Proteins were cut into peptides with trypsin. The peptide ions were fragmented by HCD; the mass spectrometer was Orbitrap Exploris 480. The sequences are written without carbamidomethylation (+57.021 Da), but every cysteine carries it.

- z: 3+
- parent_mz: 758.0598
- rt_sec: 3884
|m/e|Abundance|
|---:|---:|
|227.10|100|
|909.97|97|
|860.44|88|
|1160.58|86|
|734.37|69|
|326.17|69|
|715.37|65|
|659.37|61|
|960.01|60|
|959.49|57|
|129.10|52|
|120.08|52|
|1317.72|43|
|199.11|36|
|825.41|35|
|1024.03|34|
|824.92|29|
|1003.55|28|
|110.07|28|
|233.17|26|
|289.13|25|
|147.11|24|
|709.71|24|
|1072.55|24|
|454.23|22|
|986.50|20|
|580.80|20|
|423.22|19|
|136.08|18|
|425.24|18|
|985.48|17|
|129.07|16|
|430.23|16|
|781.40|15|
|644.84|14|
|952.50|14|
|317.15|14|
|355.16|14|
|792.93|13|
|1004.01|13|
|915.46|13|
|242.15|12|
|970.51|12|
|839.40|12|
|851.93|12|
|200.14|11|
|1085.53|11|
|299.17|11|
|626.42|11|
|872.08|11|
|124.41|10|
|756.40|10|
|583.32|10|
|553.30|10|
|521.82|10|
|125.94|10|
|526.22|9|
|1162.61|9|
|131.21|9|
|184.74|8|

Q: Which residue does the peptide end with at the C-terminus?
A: Lysine, symbol K.

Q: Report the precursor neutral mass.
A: Neutral mass = 3 × (m/z − 1.00728) = 2271.158 Da.

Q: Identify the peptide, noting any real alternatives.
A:
1. GAPEVVASLCKPETVPVDFEK | 99%

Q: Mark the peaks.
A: 120.08 imm F | 129.07 b_2+ | 129.10 y_1-H2O+ | 147.11 y_1+ | 199.11 int. PE-CO | 227.10 int. PE | 289.13 int. CK | 326.17 int. PEV | 355.16 b_4+ | 423.22 y_3+ | 425.24 int. PEVV | 454.23 b_5+ | 553.30 b_6+ | 580.80 y_10++ | 644.84 y_11++ | 715.37 y_19+++ | 734.37 y_6+ | 781.40 y_13++ | 824.92 y_14++ | 825.41 y_14++ M+1 | 851.93 y_15-NH3++ | 860.44 y_15++ | 909.97 y_16++ | 959.49 y_17++ | 1024.03 y_18++ | 1072.55 y_19++ | 1160.58 y_10+